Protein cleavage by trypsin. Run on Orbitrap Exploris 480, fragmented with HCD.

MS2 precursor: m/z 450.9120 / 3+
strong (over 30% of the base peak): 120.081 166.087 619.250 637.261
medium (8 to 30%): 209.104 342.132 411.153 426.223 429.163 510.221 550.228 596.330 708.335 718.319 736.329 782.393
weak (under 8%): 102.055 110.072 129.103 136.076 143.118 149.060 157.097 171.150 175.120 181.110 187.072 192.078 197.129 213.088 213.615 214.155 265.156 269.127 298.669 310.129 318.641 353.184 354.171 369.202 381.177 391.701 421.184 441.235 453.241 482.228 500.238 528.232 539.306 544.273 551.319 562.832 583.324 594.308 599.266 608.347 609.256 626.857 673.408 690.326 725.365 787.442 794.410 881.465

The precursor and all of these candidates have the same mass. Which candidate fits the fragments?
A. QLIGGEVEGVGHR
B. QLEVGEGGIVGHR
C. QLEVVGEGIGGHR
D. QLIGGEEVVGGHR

QLEVVGEGIGGHR, candidate C. Matched b and y ions: 2 for A, 4 for B, 12 for C and 4 for D.

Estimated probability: 99%
Fragment annotation: 102.055 imm E | 110.072 imm H | 175.120 y1 | 213.615 y4^2+ | 214.155 a2 | 298.669 y6^2+ | 353.184 b3-H2O | 354.171 b3-NH3 | 369.202 y3 | 391.701 y8^2+ | 426.223 y4 | 441.235 y9^2+ | 453.241 b4-NH3 | 539.306 y5 | 551.319 b5-H2O | 596.330 y6 | 608.347 b6-H2O | 725.365 y7 | 782.393 y8 | 794.410 b8-H2O | 881.465 y9
Likely also present: AHPDESVF, 2+, precursor 451.21. Ions: 166.087 y1 | 209.104 b2 | 265.156 y2 | 421.184 b4 | 550.228 b5 | 637.261 b6 | 736.329 b7